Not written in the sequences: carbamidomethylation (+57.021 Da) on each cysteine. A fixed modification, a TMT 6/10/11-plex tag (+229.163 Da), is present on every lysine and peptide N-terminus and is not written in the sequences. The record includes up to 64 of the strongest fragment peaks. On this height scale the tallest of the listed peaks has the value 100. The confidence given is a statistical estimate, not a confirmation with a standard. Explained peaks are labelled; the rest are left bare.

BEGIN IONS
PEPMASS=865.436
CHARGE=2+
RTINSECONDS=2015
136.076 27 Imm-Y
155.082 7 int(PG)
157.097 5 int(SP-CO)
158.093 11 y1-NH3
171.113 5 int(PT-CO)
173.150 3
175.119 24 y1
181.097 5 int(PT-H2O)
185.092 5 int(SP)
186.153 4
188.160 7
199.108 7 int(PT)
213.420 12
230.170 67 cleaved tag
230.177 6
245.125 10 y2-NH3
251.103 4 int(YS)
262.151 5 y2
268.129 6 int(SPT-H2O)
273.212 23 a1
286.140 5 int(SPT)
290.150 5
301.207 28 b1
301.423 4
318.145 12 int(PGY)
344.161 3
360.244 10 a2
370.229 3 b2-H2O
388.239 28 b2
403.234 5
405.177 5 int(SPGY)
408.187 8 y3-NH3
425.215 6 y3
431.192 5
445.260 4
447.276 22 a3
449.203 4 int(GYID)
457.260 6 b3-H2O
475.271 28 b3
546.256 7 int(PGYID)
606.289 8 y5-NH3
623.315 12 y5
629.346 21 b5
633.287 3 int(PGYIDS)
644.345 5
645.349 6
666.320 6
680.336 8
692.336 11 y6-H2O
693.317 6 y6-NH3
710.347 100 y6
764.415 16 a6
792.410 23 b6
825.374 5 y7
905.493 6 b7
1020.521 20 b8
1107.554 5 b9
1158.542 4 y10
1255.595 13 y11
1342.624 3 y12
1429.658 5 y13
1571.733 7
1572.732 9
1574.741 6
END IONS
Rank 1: ASSPGYIDSPTYSR (confidence 99%)
Mods: only the fixed ones
Molecular formula: C73[13C]4H117N18[15N]O26
Cleavages seen: 12 of 13
Organism: Mus musculus
Neutral mass: 1728.857 Da

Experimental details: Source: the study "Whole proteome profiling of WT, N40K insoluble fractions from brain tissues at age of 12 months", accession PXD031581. The material is from Mus musculus. The sample: run type: fraction series; material: hippocampus; time: 12 months of age; extract: RIPA-insoluble fraction (8 M urea, 2% SDS); tmt mix: wild type and N40K transgenic; fraction: 32. The protease used was trypsin. For these measurements the instrument was Q Exactive HF and fragmentation was done by HCD.